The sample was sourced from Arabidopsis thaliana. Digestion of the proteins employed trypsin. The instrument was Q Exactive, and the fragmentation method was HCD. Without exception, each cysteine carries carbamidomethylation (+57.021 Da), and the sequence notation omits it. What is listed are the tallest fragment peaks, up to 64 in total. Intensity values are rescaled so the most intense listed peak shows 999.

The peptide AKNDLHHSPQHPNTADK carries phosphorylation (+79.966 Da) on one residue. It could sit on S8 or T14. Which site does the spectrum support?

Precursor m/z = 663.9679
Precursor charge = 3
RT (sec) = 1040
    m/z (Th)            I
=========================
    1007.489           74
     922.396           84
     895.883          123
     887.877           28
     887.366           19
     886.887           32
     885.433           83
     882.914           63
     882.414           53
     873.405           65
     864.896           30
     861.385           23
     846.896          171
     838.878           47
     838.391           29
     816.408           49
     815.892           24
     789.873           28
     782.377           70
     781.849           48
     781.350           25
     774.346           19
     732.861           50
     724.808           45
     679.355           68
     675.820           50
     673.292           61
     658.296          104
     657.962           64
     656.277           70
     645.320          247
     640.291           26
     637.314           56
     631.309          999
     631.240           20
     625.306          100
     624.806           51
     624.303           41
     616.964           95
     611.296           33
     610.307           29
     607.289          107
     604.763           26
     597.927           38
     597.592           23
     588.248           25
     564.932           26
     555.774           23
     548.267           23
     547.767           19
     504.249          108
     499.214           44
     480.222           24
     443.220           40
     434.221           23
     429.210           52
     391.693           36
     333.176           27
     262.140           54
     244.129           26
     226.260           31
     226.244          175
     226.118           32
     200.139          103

The residue carrying it is S8: AKNDLHHS[Phospho]PQHPNTADK. Fits S8, not T14: y9 2+ at 504.249, y6 at 645.320 and y9 at 1007.489.

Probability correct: 99%
Fragment matches: 200.139 -> b2; 226.118 -> int. PQ; 244.129 -> y2-H2O; 262.140 -> y2; 333.176 -> y3; 391.693 -> y7 2+; 429.210 -> b4; 434.221 -> y4; 443.220 -> b8-H3PO4 2+; 480.222 -> int. NDLH; 499.214 -> int. PNTAD; 504.249 -> y9 2+; 548.267 -> y5; 555.774 -> b10-H3PO4 2+; 597.592 -> y15 3+; 597.927 -> y15 3+ isotope; 604.763 -> b10 2+; 607.289 -> y11-H3PO4 2+; 624.303 -> b11-H3PO4 2+; 624.806 -> b11-H3PO4 2+ isotope; 631.309 -> p-H3PO4 3+; 640.291 -> y16 3+; 645.320 -> y6; 656.277 -> y11 2+; 657.962 -> p-H2O 3+; 658.296 -> p-NH3 3+; 673.292 -> b11 2+; 675.820 -> y12-H3PO4 2+; 679.355 -> b6; 724.808 -> y12 2+; 781.350 -> y13 2+; 781.849 -> y13 2+ isotope; 782.377 -> y7; 789.873 -> y14-H3PO4 2+; 815.892 -> b15-H3PO4 2+; 816.408 -> b7; 846.896 -> y15-H3PO4 2+; 873.405 -> b16-H3PO4 2+; 885.433 -> b8-H3PO4; 886.887 -> y15-H2O 2+; 887.366 -> y15-NH3 2+; 895.883 -> y15 2+; 922.396 -> b16 2+; 1007.489 -> y9